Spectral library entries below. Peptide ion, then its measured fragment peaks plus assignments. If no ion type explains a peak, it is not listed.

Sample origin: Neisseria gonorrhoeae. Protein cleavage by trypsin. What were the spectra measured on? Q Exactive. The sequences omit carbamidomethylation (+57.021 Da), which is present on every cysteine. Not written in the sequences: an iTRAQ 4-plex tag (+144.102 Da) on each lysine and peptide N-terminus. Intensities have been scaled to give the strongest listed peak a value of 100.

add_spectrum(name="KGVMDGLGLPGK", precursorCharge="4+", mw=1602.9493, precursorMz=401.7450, ions=[
    (145.109,8,"intact tag"),
    (209.158,2,"b1²⁺"),
    (291.215,58,"y1"),
    (330.224,1,"y2-H2O"),
    (348.236,63,"y2"),
    (397.247,1,"p-H2O⁴⁺"),
    (417.306,1,"b1"),
    (445.289,62,"y3"),
    (474.328,7,"b2"),
    (545.401,45,"a3"),
    (573.396,32,"b3"),
    (704.439,14,"b4"),
    (819.464,67,"b5"),
    (848.495,3,"a6"),
    (876.484,100,"b6"),
    (989.561,6,"b7"),
    (1046.596,12,"b8")
])
Estimated confidence: near certain, 99%

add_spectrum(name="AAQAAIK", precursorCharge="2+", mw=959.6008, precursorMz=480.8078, ions=[
    (145.109,24,"intact tag"),
    (188.151,16,"a1"),
    (216.146,25,"b1"),
    (259.189,5,"a2"),
    (271.140,17,"int AQA"),
    (287.183,10,"b2"),
    (291.215,71,"y1"),
    (342.178,10,"int AQAA"),
    (387.248,11,"a3"),
    (404.299,35,"y2"),
    (415.241,27,"b3"),
    (458.281,2,"a4"),
    (475.336,31,"y3"),
    (486.279,27,"b4"),
    (546.374,33,"y4"),
    (557.317,21,"b5"),
    (657.405,13,"y5-NH3"),
    (670.398,4,"b6"),
    (674.430,10,"y5"),
    (745.469,30,"y6"),
    (960.612,100,"p")
])
Estimated confidence: near certain, 99%